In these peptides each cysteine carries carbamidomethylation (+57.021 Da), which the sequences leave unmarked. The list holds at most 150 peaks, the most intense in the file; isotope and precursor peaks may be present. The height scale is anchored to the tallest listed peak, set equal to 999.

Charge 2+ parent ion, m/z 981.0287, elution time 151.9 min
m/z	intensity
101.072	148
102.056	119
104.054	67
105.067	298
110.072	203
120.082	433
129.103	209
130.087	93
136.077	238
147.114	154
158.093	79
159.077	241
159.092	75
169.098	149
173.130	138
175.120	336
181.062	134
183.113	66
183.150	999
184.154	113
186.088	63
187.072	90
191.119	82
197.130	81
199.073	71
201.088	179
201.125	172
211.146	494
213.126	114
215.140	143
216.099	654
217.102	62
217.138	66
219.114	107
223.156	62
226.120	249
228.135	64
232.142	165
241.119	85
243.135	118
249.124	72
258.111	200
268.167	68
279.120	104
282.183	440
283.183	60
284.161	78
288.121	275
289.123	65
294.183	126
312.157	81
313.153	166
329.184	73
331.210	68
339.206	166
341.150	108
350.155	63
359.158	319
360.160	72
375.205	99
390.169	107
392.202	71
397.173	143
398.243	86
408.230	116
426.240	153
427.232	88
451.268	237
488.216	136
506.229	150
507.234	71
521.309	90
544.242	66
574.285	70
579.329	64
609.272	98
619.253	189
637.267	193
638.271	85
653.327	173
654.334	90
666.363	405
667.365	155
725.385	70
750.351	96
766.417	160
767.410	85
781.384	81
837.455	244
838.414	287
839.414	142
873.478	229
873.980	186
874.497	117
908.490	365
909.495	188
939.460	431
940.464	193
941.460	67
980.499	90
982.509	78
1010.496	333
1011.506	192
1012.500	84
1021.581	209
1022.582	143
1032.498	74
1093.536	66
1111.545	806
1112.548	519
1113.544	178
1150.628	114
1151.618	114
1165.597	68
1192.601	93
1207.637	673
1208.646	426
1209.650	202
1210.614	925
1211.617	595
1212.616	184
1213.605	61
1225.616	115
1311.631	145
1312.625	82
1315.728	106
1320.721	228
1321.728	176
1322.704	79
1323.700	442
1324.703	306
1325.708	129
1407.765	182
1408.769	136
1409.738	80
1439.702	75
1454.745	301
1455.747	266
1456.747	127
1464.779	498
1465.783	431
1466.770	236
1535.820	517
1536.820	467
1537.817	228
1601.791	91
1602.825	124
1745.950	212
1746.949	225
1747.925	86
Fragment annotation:
101.072  imm(Q)
102.056  imm(E)
136.077  imm(Y)
158.093  y1-NH3
175.120  y1
199.073  b2-NH3
216.099  b2
217.102  b2+i
282.183  PIA internal
313.153  b3
329.184  IAGS internal
339.206  QPI internal
398.243  a4
408.230  b4-H2O
426.240  b4
451.268  y3
653.327  y5
654.334  y5+i
766.417  y6
837.455  y7
873.478  y17²⁺
873.980  y17²⁺+i
908.490  y8
909.495  y8+i
1021.581  y9
1022.582  y9+i
1150.628  y10
1207.637  y11
1208.646  y11+i
1209.650  y11+2i
1320.721  y12
1321.728  y12+i
1407.765  y13
1408.769  y13+i
1464.779  y14
1465.783  y14+i
1535.820  y15
1536.820  y15+i
1537.817  y15+2i
1745.950  y17
1746.949  y17+i
Possible sequences:
- SQPIAGSLGEIAALSDYIR, probability 0.99
Elemental formula: C86H141N23O29
Theoretical neutral mass: 1960.0266 Da
Cleavages seen: 15 of 18
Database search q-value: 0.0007
From protein: Pyrimidine-specific carbamoyl phosphate synthase-aspartate carbamoyl transferase (URA2, A0A1D8PTD1)
Position in protein: 1887-1905
Taxon: Candida albicans
Neutral mass: 1960.043 Da
Order not fixed by the main ion series: S1-Q2, S15-D16, Y17-I18

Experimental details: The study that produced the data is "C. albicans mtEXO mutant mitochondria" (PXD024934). Taxonomy: Candida albicans. The sample: material: isolated mitochondria; extract: FASP trypsin digest. Proteins were cut into peptides with trypsin. Setup: LTQ Orbitrap Elite, HCD.